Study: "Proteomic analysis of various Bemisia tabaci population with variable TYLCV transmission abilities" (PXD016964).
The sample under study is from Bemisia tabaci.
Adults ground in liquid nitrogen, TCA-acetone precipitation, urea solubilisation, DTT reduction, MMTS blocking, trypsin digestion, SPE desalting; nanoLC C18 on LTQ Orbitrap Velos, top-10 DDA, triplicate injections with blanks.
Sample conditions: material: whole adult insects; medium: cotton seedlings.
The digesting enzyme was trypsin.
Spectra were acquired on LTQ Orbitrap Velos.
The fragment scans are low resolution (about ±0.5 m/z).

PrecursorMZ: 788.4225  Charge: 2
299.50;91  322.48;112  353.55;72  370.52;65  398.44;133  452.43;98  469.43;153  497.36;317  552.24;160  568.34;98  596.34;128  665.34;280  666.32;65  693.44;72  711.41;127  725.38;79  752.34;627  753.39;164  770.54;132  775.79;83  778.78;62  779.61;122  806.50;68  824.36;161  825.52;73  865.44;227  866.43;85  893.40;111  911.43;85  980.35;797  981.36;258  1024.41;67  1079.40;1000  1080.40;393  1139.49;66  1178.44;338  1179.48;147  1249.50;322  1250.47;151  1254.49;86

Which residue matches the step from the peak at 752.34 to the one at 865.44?
The gap comes to 113.10. The residue that fits is leucine or isoleucine (L/I), residue mass 113.08.

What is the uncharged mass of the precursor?
1574.830 Da, where the mass equals 2 times (m/z − 1.00728).

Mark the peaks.
552.24 y4+, 665.34 y5+, 752.34 y6+, 865.44 y7+, 980.35 y8+, 1079.40 y9+, 1178.44 y10+, 1249.50 y11+, 398.44 b5+, 497.36 b6+, 596.34 b7+, 711.41 b8+, 824.36 b9+, 911.43 b10+, 1024.41 b11+, 1139.49 b12+, 1254.49 b13+, 693.44 b8-H2O+, 806.50 b9-H2O+, 893.40 b10-H2O+, 469.43 a6+, 568.34 a7+, 779.61 parent-H2O++, 666.32 y5+ iso1, 753.39 y6+ iso1, 825.52 b9+ iso1, 866.43 y7+ iso1, 981.36 y8+ iso1, 1080.40 y9+ iso1, 1179.48 y10+ iso1, 1250.47 y11+ iso1

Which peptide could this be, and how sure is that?
LGGVAVVDLSLDDFR
Posterior probability: 99%

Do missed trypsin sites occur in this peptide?
No, none.

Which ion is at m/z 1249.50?
The peak at m/z 1249.50 is assigned to y11+, which represents the last 11 residues (AVVDLSLDDFR), charge 1+.

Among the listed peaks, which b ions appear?
b5, b6, b7, b8, b9, b10, b11, b12 and b13.